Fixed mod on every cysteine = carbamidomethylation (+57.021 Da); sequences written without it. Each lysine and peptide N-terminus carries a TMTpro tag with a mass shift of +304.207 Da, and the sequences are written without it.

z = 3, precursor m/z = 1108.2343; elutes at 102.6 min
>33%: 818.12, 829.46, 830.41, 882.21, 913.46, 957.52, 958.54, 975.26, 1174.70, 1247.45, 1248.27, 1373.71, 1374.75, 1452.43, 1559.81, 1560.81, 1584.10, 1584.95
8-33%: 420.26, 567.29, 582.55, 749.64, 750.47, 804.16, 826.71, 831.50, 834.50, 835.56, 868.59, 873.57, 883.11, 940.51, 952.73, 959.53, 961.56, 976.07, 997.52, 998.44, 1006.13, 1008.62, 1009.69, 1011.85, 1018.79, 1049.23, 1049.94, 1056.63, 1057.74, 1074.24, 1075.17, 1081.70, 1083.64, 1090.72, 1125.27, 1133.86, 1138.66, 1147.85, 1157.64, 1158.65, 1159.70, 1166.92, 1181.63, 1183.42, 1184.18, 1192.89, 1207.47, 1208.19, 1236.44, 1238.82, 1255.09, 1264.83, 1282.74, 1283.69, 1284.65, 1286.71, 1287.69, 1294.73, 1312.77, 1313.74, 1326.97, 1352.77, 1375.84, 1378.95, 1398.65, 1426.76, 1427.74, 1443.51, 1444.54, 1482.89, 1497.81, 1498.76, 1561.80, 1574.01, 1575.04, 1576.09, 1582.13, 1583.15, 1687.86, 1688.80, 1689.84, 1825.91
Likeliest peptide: DFPGIYTTINAHQ[+0.9840]WSETVQPIMEALR 0.65; alternatively DFPGIYTTIN[+0.9840]AHQWSETVQPIMEALR 0.15
The doubt is over which residue is modified.
Measured neutral mass: 3321.681 Da
Peak identities (best match): b_13++ at 882.21 | b_19++ at 1247.45 | y_7 at 829.46 | y_8 at 957.52 | y_25++ at 1452.43 | b_14++ at 975.26 | y_12 isotope at 1374.75 | b_18-H2O++ at 1174.70 | y_13 at 1559.81 | y_12 at 1373.71 | b_12++ at 818.12 | y_8 isotope at 958.54 | y_15++ at 913.46 | b_5 at 834.50 | b_17-H2O++ at 1125.27 | y_10 at 1157.64 | b_25++ at 1575.04 | y_24++ at 1378.95 | b_11 at 1497.81 | b_11 isotope at 1498.76 | y_14 at 1688.80 | y_10 isotope at 1158.65 | b_1 at 420.26 | b_5 isotope at 835.56 | b_13-H2O++ at 873.57 | y_9 at 1056.63 | b_6 at 997.52 | b_8-H2O at 1181.63 | b_16++ at 1083.64 | b_9 at 1312.77 | y_14 isotope at 1689.84 | y_11 at 1286.71 | b_2 at 567.29 | b_21++ at 1352.77 | y_15 at 1825.91 | b_9 isotope at 1313.74 | b_10 at 1426.76 | b_23++ at 1482.89 | y_17++ at 1006.13 | b_9-H2O at 1294.73

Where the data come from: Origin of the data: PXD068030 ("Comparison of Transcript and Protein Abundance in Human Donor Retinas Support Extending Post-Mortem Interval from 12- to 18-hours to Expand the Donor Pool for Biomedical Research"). Source species: Homo sapiens. Recorded for this sample: material: retina (macular punch inferior to fovea); mixed in multiplex: post-mortem interval 12 h and 18 h, 7 donors; fraction: high pH fraction 32% acetonitrile. Enzyme: trypsin. Mass spectrometer Orbitrap Eclipse, fragmentation CID. Fragment m/z values are accurate only to about 0.5.